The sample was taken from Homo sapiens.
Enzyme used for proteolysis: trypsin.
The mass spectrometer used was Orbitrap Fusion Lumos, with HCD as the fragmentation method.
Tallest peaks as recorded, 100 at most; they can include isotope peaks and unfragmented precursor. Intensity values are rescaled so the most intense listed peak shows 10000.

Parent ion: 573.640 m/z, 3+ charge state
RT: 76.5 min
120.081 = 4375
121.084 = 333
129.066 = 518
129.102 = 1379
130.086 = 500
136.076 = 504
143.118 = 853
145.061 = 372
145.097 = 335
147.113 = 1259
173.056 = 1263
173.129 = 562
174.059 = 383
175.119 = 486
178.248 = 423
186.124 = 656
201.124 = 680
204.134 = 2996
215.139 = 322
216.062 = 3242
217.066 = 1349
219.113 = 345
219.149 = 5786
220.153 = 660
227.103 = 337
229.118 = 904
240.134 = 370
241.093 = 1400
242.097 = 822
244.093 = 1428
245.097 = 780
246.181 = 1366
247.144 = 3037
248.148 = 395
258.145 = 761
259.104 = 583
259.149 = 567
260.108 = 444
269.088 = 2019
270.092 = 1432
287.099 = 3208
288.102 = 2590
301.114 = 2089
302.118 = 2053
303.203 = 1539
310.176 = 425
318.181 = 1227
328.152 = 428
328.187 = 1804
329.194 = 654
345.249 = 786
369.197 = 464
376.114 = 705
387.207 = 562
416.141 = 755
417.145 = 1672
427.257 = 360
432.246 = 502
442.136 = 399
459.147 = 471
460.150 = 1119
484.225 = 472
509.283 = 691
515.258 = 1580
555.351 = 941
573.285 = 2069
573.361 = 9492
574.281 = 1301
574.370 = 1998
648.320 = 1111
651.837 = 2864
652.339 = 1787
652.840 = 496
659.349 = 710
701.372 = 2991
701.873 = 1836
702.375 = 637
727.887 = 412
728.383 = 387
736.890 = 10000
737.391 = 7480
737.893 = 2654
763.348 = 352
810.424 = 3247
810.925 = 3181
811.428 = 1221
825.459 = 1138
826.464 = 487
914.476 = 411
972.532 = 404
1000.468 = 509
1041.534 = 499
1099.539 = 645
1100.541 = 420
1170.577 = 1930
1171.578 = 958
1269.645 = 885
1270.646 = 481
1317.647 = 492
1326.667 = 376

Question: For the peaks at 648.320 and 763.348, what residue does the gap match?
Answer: It works out to 115.028, which fits aspartate (D) (residue mass 115.027).

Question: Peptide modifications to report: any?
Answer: No modification to report.

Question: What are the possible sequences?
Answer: VFAVGVRNIDSEEVGK, firm, 99%

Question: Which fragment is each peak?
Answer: y1 (147.11) | y2 (204.13) | y3 (303.20) | y4 (432.25) | y6 (648.32) | y7 (763.35) | y12 2+ (651.84) | y13 2+ (701.37) | y14 2+ (736.89) | y15 2+ (810.42) | b2 (247.14) | b3 (318.18) | y1-H2O (129.10) | y1-NH3 (130.09) | y2-H2O (186.12) | y14-H2O 2+ (727.89) | a2 (219.15) | internal ID-CO (201.12) | internal FA (219.11) | internal ID (229.12) | imm(F) (120.08) | imm(F) isotope (121.08) | a2 isotope (220.15) | b2 isotope (248.15) | y12 2+ isotope (652.34) | y12 2+ 2nd isotope (652.84) | y13 2+ isotope (701.87) | y13 2+ 2nd isotope (702.38) | y14-H2O 2+ isotope (728.38) | y14 2+ isotope (737.39) | y14 2+ 2nd isotope (737.89) | y15 2+ isotope (810.93) | y15 2+ 2nd isotope (811.43)